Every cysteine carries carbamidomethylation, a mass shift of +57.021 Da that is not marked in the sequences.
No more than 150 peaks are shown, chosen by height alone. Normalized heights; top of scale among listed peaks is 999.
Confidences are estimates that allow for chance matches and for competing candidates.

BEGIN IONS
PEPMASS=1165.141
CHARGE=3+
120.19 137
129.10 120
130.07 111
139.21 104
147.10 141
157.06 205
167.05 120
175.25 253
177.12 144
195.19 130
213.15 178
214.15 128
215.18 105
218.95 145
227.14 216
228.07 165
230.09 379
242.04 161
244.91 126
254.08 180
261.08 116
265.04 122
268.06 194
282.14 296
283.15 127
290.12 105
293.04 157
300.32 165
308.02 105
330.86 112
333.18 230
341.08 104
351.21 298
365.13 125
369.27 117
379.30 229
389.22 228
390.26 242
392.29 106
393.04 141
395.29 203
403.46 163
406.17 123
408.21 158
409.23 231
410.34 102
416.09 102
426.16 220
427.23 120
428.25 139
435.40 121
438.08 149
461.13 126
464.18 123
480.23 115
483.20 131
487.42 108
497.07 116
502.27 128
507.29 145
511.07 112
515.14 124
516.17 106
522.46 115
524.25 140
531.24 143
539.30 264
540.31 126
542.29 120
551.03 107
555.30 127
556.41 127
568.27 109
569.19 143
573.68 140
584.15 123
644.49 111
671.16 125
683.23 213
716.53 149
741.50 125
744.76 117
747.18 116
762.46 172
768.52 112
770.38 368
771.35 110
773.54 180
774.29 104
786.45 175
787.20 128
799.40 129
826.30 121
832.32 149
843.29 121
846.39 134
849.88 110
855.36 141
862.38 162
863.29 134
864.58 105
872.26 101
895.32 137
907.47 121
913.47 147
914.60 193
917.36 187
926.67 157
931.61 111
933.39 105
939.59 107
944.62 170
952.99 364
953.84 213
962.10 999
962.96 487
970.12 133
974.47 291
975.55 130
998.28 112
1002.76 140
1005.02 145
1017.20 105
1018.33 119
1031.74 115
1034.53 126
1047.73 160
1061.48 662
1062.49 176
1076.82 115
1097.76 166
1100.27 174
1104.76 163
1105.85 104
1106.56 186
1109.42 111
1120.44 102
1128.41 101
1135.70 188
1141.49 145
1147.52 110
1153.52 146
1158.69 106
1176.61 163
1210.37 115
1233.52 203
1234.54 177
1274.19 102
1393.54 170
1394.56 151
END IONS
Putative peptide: SSGFYEDPSSTGGPDSPPSTFCGDSGFSGSGSYGR
Posterior probability: 99%
Mods: only the fixed ones; Chemical formula: C147H205N39O59S; Calculated monoisotopic mass: 3492.3961 Da; Explained intensity: 23%; Bond coverage: 12 of 34
Interpreted peaks:
* 395.29 = y3+
* 539.30 = y5+
* 770.38 = y8+
* 917.36 = y9+
* 974.47 = y10+
* 1061.48 = y11+
* 1176.61 = y12+
* 1233.52 = y13+
* 1393.54 = y14+
* 913.47 = y18++
* 962.10 = y19++
* 542.29 = b5+
* 952.99 = y19-H2O++
* 524.25 = b5-H2O+
* 147.10 = a2+
* 157.06 = b2-H2O+ or y1-H2O+
* 120.19 = imm. F
* 540.31 = y5+ isotope
* 771.35 = y8+ isotope
* 975.55 = y10+ isotope
* 1062.49 = y11+ isotope
* 1234.54 = y13+ isotope
* 1394.56 = y14+ isotope

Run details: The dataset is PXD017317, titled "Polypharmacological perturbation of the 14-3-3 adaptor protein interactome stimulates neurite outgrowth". Derived from Rattus norvegicus. Peptides were generated by digestion with trypsin. Measurements were performed with Orbitrap Fusion as the instrument. Fragment tolerance: 0.5 m/z.